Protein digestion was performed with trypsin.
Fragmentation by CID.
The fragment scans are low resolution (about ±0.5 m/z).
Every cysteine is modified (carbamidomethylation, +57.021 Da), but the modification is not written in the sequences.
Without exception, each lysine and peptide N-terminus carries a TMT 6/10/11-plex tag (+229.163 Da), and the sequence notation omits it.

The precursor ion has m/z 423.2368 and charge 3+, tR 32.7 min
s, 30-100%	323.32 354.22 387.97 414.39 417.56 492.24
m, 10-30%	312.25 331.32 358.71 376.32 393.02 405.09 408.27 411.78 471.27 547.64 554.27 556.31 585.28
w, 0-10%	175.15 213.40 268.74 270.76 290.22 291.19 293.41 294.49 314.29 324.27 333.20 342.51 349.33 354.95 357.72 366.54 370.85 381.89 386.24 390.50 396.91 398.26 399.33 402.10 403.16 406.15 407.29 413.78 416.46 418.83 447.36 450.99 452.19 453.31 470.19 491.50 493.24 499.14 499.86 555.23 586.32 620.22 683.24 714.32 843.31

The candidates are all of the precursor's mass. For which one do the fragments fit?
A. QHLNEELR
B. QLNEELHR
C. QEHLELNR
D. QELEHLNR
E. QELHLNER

The answer is B.

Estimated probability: 99%
Interpreted peaks:
417.56: prec-H2O+++
554.27: y4+
408.27: y3-NH3+
471.27: b2+
312.25: y2+
547.64: b7++
585.28: b3+
357.72: b4++
453.31: b2-H2O+
714.32: b4+
683.24: y5+
399.33: y6++
175.15: y1+
843.31: b5+
555.23: y4+ 13C
586.32: b3+ 13C